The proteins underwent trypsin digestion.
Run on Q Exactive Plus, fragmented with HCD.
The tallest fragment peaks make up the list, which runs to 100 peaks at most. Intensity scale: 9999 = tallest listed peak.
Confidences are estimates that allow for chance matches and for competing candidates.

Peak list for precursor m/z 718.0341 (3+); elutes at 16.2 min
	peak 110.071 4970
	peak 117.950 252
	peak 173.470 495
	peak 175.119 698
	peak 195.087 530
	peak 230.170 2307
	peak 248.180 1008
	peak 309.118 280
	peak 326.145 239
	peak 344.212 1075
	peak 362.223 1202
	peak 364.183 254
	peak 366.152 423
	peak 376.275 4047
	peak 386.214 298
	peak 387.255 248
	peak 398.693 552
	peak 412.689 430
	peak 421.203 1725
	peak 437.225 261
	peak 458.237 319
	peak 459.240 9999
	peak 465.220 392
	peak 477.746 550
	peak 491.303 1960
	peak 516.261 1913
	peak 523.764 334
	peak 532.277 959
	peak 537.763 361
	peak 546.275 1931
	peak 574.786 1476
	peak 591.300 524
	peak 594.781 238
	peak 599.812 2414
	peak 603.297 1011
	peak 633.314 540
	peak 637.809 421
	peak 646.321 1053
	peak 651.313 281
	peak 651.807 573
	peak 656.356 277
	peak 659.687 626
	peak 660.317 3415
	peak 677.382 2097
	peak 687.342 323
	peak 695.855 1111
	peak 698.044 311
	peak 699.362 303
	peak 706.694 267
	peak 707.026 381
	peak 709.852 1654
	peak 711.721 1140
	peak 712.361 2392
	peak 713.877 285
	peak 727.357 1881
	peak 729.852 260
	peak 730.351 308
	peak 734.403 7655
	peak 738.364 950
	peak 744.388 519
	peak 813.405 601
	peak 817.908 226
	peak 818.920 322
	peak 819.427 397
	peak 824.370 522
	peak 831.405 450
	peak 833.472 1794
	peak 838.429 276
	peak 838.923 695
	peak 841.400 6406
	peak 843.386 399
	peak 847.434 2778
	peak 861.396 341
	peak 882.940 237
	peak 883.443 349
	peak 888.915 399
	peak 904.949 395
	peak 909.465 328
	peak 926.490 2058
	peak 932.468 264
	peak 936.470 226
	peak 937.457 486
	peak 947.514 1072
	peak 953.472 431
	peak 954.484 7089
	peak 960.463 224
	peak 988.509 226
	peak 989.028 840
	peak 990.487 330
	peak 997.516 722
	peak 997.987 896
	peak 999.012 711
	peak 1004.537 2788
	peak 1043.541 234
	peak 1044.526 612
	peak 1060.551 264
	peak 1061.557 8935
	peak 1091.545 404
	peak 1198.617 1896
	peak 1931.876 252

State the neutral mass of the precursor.
2151.080 Da = 3 × (m/z − 1.00728).

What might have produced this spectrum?
(tmt)-NN(deam)GPNNLHGGNVGWDK(tmt) [0.99]

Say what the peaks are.
376.275 = y1, 491.303 = y2, 677.382 = y3, 734.403 = y4, 833.472 = y5, 947.514 = y6, 1004.537 = y7, 1061.557 = y8, 1198.617 = y9, 599.812 = y9(2+), 656.356 = y10(2+), 818.920 = y13(2+), 847.434 = y14(2+), 904.949 = y15(2+), 344.212 = b1, 459.240 = b2, 516.261 = b3, 727.357 = b5, 841.400 = b6, 954.484 = b7, 1091.545 = b8, 546.275 = b8(2+), 574.786 = b9(2+), 603.297 = b10(2+), 660.317 = b11(2+), 709.852 = b12(2+), 738.364 = b13(2+), 831.405 = b14(2+), 888.915 = b15(2+), 1043.541 = y8-H2O, 1044.526 = y8-NH3, 591.300 = y9-NH3(2+), 838.429 = y14-H2O(2+), 838.923 = y14-NH3(2+), 824.370 = b6-NH3, 936.470 = b7-H2O, 937.457 = b7-NH3, 537.763 = b8-NH3(2+), 594.781 = b10-NH3(2+), 651.313 = b11-H2O(2+), 651.807 = b11-NH3(2+), 729.852 = b13-NH3(2+), 699.362 = a5, 813.405 = a6, 926.490 = a7, 712.361 = p-NH3(3+), 195.087 = HG internal, 326.145 = PNN internal, 366.152 = HGGN internal, 633.314 = PNNLHG internal, 110.071 = imm H, 230.170 = whole tag, 730.351 = b13-NH3(2+) 13C, 819.427 = y13(2+) 13C

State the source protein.
Putative carbohydrate binding protein (CTHT_0019080, G0S2Z5, Chaetomium thermophilum), residues 73 to 88.

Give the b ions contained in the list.
b1, b2, b3, b5, b6, b7, b8, b9, b10, b11, b12, b13, b14 and b15.

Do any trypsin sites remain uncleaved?
Zero.